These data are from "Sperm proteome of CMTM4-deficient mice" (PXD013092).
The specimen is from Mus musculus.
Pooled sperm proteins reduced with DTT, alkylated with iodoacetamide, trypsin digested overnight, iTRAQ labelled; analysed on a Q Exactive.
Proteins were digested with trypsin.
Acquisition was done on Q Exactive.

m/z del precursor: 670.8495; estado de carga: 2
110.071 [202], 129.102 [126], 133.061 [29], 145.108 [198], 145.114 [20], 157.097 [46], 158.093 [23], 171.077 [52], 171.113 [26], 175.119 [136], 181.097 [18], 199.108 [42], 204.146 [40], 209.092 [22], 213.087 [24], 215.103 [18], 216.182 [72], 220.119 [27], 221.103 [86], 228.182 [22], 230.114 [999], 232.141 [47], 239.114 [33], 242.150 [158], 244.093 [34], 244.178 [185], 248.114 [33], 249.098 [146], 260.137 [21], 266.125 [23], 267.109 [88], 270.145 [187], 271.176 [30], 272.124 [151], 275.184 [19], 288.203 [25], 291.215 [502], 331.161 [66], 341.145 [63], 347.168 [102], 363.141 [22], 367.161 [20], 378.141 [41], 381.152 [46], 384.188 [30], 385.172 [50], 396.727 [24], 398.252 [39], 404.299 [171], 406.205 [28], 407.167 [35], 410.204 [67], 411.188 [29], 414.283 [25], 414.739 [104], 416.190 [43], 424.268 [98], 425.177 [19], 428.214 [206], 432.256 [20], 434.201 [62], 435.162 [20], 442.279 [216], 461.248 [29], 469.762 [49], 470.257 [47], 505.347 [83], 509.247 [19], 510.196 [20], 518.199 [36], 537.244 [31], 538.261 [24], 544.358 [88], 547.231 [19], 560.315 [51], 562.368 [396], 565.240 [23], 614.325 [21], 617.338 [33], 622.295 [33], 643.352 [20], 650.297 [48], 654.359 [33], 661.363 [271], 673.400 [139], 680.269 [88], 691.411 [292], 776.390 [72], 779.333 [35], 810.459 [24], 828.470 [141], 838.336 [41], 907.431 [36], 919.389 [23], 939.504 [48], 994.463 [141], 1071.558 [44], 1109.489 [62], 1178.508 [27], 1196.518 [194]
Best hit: [Acetyl]-AGVDQHEGTIK[iTRAQ4plex] (near certain)
Theoretical neutral mass: 1339.6854 Da
Bonds covered: 10 of 10
Protein: Putative protein-lysine deacylase ABHD14B (Abhd14b, E9QN99)
Protein positions: 2-12
Species: Mus musculus
Identified fragments: 110.071 is immonium H, 145.108 is cleaved tag, 171.077 is b2, 242.150 is a3, 270.145 is b3, 272.124 is internal GVD, 291.215 is y1, 367.161 is b4-18, 381.152 is internal DQH, 385.172 is b4, 404.299 is y2, 414.739 is y6(2+), 425.177 is internal HEGT, 469.762 is y7-18(2+), 470.257 is y7-17(2+), 505.347 is y3, 510.196 is internal DQHE, 544.358 is y4-18, 562.368 is y4, 614.325 is y10(2+), 673.400 is y5-18, 691.411 is y5, 779.333 is b7, 810.459 is y6-18, 828.470 is y6, 919.389 is b9-18, 939.504 is y7-17, 1071.558 is y8